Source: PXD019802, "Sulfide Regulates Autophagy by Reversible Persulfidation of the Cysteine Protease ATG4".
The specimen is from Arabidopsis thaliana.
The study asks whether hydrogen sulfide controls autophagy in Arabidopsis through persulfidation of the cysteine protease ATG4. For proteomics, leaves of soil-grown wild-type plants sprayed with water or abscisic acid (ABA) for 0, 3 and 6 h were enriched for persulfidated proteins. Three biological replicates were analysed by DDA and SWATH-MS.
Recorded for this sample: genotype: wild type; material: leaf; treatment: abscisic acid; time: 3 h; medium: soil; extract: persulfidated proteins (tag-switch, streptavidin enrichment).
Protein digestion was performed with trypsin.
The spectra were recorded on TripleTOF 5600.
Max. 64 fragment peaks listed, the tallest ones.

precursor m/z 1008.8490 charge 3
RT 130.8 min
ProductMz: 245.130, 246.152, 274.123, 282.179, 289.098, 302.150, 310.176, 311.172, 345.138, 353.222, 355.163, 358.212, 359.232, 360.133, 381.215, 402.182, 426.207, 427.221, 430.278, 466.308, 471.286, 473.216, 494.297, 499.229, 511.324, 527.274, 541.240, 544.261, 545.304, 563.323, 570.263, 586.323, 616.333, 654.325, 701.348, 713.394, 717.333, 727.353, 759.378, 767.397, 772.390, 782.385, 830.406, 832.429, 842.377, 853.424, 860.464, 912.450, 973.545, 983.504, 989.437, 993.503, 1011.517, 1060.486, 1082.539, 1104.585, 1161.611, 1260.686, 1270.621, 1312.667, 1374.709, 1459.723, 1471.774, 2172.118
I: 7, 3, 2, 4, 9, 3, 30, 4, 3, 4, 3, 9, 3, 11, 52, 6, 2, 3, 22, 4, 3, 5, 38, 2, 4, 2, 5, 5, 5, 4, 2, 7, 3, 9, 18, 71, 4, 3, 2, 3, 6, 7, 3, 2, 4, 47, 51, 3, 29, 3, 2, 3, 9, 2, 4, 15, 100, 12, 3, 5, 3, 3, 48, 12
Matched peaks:
internal PF 245.130
internal LC(cam) 274.123
a3 282.179
internal C(cam)Q 289.098
b3 310.176
internal PNV 311.172
internal PADA 355.163
internal PFL 358.212
internal C(cam)QA 360.133
b4 381.215
internal LC(cam)Q 402.182
y4 430.278
internal ALC(cam)Q 473.216
b5 494.297
internal PNVGM 499.229
y5 545.304
internal PFLLD 586.323
b6 654.325
internal PFLLDD 701.348
y7 713.394
b7 782.385
b8 853.424
y8 860.464
y9 973.545
y10 1104.585
y11 1161.611
y12 1260.686
y13 1374.709
y14 1471.774
y20 2172.118
Best candidate: (pyro)-QVVALC(cam)QAPFLLDDPNVGMLFPADAIAR, probability 0.99
Mods: cyclisation to pyroglutamate on the N-terminus and carbamidomethylation on C6
Chemical formula: C137H214N34O39S2
Monoisotopic mass: 3023.5249 Da
Matched intensity: 84%
Backbone bonds with an ion: 16 of 27
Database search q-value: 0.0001
Protein's organism: Arabidopsis thaliana